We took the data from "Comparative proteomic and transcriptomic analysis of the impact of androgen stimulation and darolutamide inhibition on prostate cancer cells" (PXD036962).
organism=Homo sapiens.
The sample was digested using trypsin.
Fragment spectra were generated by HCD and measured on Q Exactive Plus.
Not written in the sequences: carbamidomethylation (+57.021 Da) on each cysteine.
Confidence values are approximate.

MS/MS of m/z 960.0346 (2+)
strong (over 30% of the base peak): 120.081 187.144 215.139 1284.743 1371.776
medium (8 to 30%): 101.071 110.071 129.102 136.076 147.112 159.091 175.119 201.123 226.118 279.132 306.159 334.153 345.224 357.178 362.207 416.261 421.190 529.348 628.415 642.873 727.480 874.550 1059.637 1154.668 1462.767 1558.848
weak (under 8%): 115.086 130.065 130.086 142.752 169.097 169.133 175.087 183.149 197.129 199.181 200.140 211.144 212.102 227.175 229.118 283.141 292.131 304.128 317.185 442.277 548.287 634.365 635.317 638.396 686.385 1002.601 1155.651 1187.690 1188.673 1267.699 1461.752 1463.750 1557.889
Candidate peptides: {"TIFWSPQGQFVVLAGLR": "99%"}
Modified residues: none
Formula: C92H139N23O22
Calculated monoisotopic mass: 1918.0465 Da
Precursor error: +4.2 ppm
Matched intensity: 71%
Bond coverage: 14 of 16
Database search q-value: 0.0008
Protein match: Eukaryotic translation initiation factor 3 subunit B (EIF3B, P55884)
Protein positions: 613-629
Observed mass: 1918.055 Da
Termini: one end was not made by the enzyme
Stretches of unproven order: T1-I2, G15-L16
Peak annotations: y1+ (175.12); y3+ (345.22); y4+ (416.26); y5+ (529.35); y6+ (628.42); y7+ (727.48); y8+ (874.55); y9+ (1002.60); y10+ (1059.64); y11+ (1187.69); y12+ (1284.74); y12++ (642.87); y13+ (1371.78); y13++ (686.39); b2+ (215.14); b3+ (362.21); b4+ (548.29); b5+ (635.32); y12-NH3++ (634.37); b2-H2O+ (197.13); a2+ (187.14); internal PQ (226.12); internal PQG (283.14); internal FW-CO (306.16); internal FW (334.15); internal FWS (421.19); imm Q (101.07); imm F (120.08); imm W (159.09)